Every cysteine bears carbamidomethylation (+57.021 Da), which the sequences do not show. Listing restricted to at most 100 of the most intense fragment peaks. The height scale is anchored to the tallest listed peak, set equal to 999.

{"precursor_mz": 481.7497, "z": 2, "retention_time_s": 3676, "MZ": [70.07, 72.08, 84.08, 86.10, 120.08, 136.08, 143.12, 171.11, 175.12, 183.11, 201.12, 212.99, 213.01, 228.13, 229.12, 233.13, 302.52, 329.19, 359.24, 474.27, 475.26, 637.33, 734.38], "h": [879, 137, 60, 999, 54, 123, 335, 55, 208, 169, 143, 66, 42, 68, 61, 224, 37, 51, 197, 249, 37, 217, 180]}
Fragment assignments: 70.07 [P immonium] | 86.10 [L/I immonium] | 136.08 [Y immonium] | 175.12 [y1+] | 201.12 [a2+] | 229.12 [b2+] | 359.24 [y3+] | 474.27 [y4+] | 637.33 [y5+] | 734.38 [y6+]
Top hit: LDPYDLAR, 99%
Elemental formula: C43H67N11O14
Monoisotopic mass: 961.4869 Da
Intensity explained: 71%
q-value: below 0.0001
Measured neutral mass: 961.485 Da

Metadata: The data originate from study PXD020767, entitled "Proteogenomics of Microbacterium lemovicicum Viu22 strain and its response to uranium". Organism of origin: Microbacterium sp. LEw-1055. The sample: strain: Viu22. The protease here was trypsin. Data acquired on Q Exactive HF.